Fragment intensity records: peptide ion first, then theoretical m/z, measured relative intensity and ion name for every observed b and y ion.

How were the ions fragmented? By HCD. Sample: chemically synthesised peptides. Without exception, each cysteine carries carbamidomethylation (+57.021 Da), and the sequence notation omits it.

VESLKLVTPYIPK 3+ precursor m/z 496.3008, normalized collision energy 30
147.113 | 0.09 y1
229.118 | 0.37 b2
244.166 | 1.00 y2
309.186 | 0.31 y5 2+
316.150 | 0.05 b3
335.710 | 0.01 b6 2+
357.250 | 0.10 y3
359.710 | 0.06 y6 2+
429.234 | 0.06 b4
435.768 | 0.01 b8 2+
520.313 | 0.07 y4
529.834 | 0.13 y9 2+
557.329 | 0.04 b5
586.376 | 0.03 y10 2+
617.366 | 0.47 y5
622.368 | 0.01 b11 2+
629.892 | 0.23 y11 2+
670.413 | 0.14 b6
694.413 | 0.23 y12 2+
718.413 | 0.20 y6
769.482 | 0.09 b7
817.482 | 0.17 y7
870.529 | 0.04 b8
930.566 | 0.17 y8
1058.661 | 0.04 y9
1130.646 | 0.01 b10

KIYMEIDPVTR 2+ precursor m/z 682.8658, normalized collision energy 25
175.119 | 0.06 y1
242.186 | 0.22 b2
276.167 | 0.01 y2
405.250 | 0.11 b3
472.288 | 0.93 y4
480.745 | 0.01 y8 2+
536.290 | 0.10 b4
562.276 | 0.04 y9 2+
587.315 | 0.21 y5
618.818 | 0.03 y10 2+
665.333 | 0.14 b5
700.399 | 0.30 y6
778.417 | 0.09 b6
829.441 | 0.34 y7
893.444 | 0.51 b7
960.482 | 0.36 y8
1089.565 | 0.03 b9
1123.545 | 1.00 y9
1190.613 | 0.03 b10
1236.629 | 0.28 y10

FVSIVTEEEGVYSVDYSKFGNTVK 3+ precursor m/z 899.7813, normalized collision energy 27
147.113 | 0.22 y1
247.144 | 0.42 b2
334.176 | 0.30 b3
447.260 | 0.25 b4
546.329 | 0.14 b5
665.362 | 0.19 y6
754.375 | 0.14 y13 2+
832.420 | 0.19 y15 2+
880.489 | 0.16 y8
896.941 | 0.17 y16 2+
961.463 | 0.32 y17 2+
1025.984 | 0.15 y18 2+
1043.552 | 0.12 y9
1076.508 | 1.00 y19 2+
1126.042 | 0.66 y20 2+
1158.579 | 0.31 y10
1182.584 | 0.15 y21 2+
1226.100 | 0.85 y22 2+
1226.581 | 0.96 b22 2+
1257.647 | 0.22 y11
1344.679 | 0.27 y12
1507.743 | 0.35 y13

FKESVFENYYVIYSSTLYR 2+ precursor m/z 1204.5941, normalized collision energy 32
175.119 | 0.23 y1
276.171 | 0.55 b2
338.182 | 0.13 y2
405.213 | 0.50 b3
451.266 | 0.09 y3
492.245 | 0.17 b4
552.314 | 0.09 y4
591.314 | 0.41 b5
639.346 | 0.19 y5
726.378 | 0.55 y6
738.382 | 0.19 b6
867.425 | 0.18 b7
889.441 | 0.99 y7
981.468 | 0.16 b8
1002.525 | 1.00 y8
1101.594 | 0.71 y9
1131.060 | 0.07 y18 2+
1144.531 | 0.17 b9
1264.657 | 0.95 y10
1406.663 | 0.09 b11
1427.721 | 0.57 y11
1519.747 | 0.07 b12
1541.763 | 0.77 y12
1670.806 | 0.51 y13
1817.875 | 0.89 y14
1916.943 | 0.12 y15

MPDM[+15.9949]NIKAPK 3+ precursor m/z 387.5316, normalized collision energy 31
147.113 | 0.35 y1
222.152 | 0.01 y4 2+
244.166 | 1.00 y2
315.203 | 0.39 y3
409.234 | 0.11 y7 2+
443.298 | 0.21 y4
466.747 | 0.20 y8 2+
515.273 | 0.54 y9 2+
556.382 | 0.08 y5
670.425 | 0.17 y6
817.460 | 0.10 y7
932.487 | 0.19 y8

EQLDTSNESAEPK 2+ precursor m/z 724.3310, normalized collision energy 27
147.113 | 0.05 y1
244.166 | 1.00 y2
258.108 | 0.49 b2
371.193 | 0.08 b3
373.208 | 0.12 y3
444.245 | 0.08 y4
481.725 | 0.01 y9 2+
486.219 | 0.02 b4
531.277 | 0.15 y5
587.267 | 0.05 b5
595.780 | 0.05 y11 2+
659.810 | 0.01 y12 2+
660.320 | 0.10 y6
674.299 | 0.01 b6
774.363 | 0.20 y7
861.395 | 0.46 y8
917.385 | 0.02 b8
962.443 | 0.48 y9
1004.417 | 0.02 b9
1075.454 | 0.02 b10
1077.469 | 0.72 y10
1190.554 | 0.65 y11
1204.496 | 0.05 b11

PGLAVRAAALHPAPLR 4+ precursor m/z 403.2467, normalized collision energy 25
155.081 | 0.13 b2
175.119 | 0.09 y1
268.166 | 0.03 b3
277.176 | 0.79 y5 2+
288.203 | 0.08 y2
345.706 | 0.06 y6 2+
353.214 | 0.26 b11 3+
385.256 | 0.66 y3
404.245 | 0.31 b9 2+
409.244 | 0.10 b13 3+
448.274 | 0.08 y13 3+
456.293 | 0.11 y4
460.787 | 0.12 b10 2+
485.968 | 0.19 y14 3+
504.976 | 1.00 y15 3+
529.317 | 0.25 b11 2+
553.346 | 0.87 y5
807.484 | 0.18 b9
920.568 | 0.34 b10

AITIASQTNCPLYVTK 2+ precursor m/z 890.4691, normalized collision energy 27
147.113 | 0.11 y1
185.128 | 0.23 b2
248.160 | 0.51 y2
286.176 | 0.69 b3
347.229 | 0.45 y3
399.260 | 0.20 b4
470.297 | 0.16 b5
510.292 | 0.28 y4
557.329 | 0.05 b6
612.308 | 0.03 y10 2+
655.824 | 0.04 y11 2+
685.388 | 0.04 b7
691.343 | 0.05 y12 2+
720.429 | 0.38 y6
747.885 | 0.06 y13 2+
786.436 | 0.04 b8
798.409 | 0.04 y14 2+
880.460 | 0.20 y7
994.503 | 0.32 y8
1060.509 | 0.08 b10
1095.550 | 0.58 y9
1223.609 | 0.31 y10
1270.646 | 0.04 b12
1310.641 | 1.00 y11
1381.678 | 0.77 y12
1433.709 | 0.04 b13
1494.762 | 0.10 y13
1595.810 | 0.07 y14

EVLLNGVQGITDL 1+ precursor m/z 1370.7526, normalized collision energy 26
342.202 | 0.22 b3
626.351 | 0.34 b6
646.341 | 1.00 y6
725.419 | 0.56 b7
802.430 | 0.25 y8
853.478 | 0.40 b8
910.499 | 0.73 b9
916.473 | 0.42 y9
1023.583 | 0.68 b10
1029.557 | 0.24 y10
1124.631 | 0.27 b11
1142.642 | 0.22 y11
1239.658 | 0.27 b12

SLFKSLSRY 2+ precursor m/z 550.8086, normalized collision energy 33
182.081 | 0.15 y1
201.123 | 0.36 b2
348.192 | 0.05 b3
377.216 | 0.15 y6 2+
425.214 | 0.15 y3
450.751 | 0.29 y7 2+
460.272 | 0.09 b8 2+
507.293 | 0.07 y8 2+
538.298 | 0.15 y4
625.330 | 1.00 y5
753.425 | 0.57 y6
900.494 | 0.48 y7